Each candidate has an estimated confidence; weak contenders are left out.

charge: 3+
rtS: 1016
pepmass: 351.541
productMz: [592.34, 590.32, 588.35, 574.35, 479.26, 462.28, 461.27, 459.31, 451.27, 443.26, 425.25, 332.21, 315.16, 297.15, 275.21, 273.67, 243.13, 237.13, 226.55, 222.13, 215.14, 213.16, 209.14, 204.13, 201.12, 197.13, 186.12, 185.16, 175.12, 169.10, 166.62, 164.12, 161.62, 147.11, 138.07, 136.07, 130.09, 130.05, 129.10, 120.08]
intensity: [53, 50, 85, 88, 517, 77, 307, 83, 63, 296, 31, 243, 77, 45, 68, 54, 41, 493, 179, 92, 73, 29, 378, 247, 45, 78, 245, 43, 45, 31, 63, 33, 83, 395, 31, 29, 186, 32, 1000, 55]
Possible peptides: {"HVIEIEGKK": "high, 99%"}
Chemical formula: C47H81N13O14
Organism: Fervidobacterium pennivorans
Measured neutral mass: 1051.601 Da
Ion assignments:
129.10 y1-H2O
130.09 y1-NH3
147.11 y1
166.62 y3++
185.16 internal VI-CO
186.12 internal GK
209.14 a2
213.16 internal VI
215.14 internal IE-CO
222.13 y4-H2O++
237.13 b2
243.13 internal IE
275.21 y2
297.15 internal EGK-H2O
315.16 internal EGK
443.26 y4-H2O
451.27 a4
461.27 y4
479.26 b4
574.35 y5
592.34 b5

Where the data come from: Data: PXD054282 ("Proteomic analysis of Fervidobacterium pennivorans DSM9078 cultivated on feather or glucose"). The sample was prepared from Fervidobacterium pennivorans DSM 9078. The sample: strain: DSM 9078; genome: CP003260. Proteins were subjected to digestion with trypsin. The instrument was Orbitrap Exploris 480.